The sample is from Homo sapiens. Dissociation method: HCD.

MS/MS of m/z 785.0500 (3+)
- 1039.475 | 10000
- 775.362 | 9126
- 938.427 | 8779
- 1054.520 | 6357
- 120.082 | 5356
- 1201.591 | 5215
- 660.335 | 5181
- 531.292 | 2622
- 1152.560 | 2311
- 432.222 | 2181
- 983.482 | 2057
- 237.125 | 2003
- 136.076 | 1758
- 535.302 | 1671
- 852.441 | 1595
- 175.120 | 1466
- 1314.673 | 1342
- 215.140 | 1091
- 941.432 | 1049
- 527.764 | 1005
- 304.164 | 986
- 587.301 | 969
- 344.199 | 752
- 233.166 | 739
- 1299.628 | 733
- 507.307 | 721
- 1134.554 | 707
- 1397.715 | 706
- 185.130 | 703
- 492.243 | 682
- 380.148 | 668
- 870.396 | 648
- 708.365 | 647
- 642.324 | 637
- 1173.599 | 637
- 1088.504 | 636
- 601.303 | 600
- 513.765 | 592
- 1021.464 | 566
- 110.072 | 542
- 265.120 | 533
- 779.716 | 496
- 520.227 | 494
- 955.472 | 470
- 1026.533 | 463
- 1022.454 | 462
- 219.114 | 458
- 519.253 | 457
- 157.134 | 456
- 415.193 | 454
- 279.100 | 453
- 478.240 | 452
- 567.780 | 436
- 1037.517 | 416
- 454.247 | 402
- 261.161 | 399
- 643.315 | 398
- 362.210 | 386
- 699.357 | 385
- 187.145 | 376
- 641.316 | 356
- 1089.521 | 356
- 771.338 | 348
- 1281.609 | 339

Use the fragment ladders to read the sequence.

In neutral form, the 3+ precursor at m/z 785.0500 has a mass of 2352.128 Da.

The y ions, taken from the C-terminus, build up from water plus a proton (19.018):
y1 175.120: +156.102 = R
y2 304.164: +129.044 = E
y3 432.222: +128.058 = Q
y4 531.292: +99.070 = V
y5 660.335: +129.043 = E
y6 775.362: +115.027 = D
y7 938.427: +163.065 = Y
y8 1039.475: +101.048 = T
y9 1152.560: +113.085 = L/I
y10 1299.628: +147.068 = F
Subtract the last y ion from the whole peptide (MH+): 1053.51 = an unresolved gap

Reading from the N-terminal end, the b series starts at a proton (1.007):
b2 185.130: +184.123 = a gap that could be A + L/I
b ion 535.302: +350.172 = an unresolved gap
b ion 852.441: +317.139 = a gap that could be M + W
b ion 983.482: +131.041 = M
b ion 1054.520: +71.038 = A
b ion 1201.591: +147.071 = F
b ion 1314.673: +113.082 = L/I

Partial sequence: [184.123 Da][350.172 Da][317.139 Da]MAFLTYDEVQER. Mass does not tell L from I, so L stands for either.

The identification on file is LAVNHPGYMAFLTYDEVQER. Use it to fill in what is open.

LA weighs 184.121, for the gap of 184.123.
VNH weighs 350.170, for the gap of 350.172.
PGY weighs 317.138, for the gap of 317.139.
Total: 2352.121 Da calculated, 2352.128 Da from the precursor.

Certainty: firm
Fragment annotation: Imm-H (110.072); Imm-F (120.082); Imm-Y (136.076); a2 (157.134); y1 (175.120); b2 (185.130); int LT-CO (187.145); int LT (215.140); int AF (219.114); int FL-CO (233.166); int TY-CO (237.125); int FL (261.161); int TY (265.120); int YD (279.100); y2 (304.164); int FLT-H2O (344.199); int FLT (362.210); int TYD (380.148); y3-NH3 (415.193); y3 (432.222); b9++ (492.243); a5 (507.307); b10-NH3++ (519.253); int PGYMA (520.227); b10++ (527.764); y4 (531.292); b5 (535.302); y9-H2O++ (567.780); b11++ (601.303); y10-H2O++ (641.316); y5-H2O (642.324); y5 (660.335); b13-H2O++ (699.357); b13++ (708.365); y6 (775.362); b8 (852.441); y7 (938.427); b9 (983.482); y8-H2O (1021.464); y8-NH3 (1022.454); y8 (1039.475); b10 (1054.520); y9-H2O (1134.554); y9 (1152.560); a11 (1173.599); b11 (1201.591); y10-H2O (1281.609); y10 (1299.628); b12 (1314.673); b13-H2O (1397.715)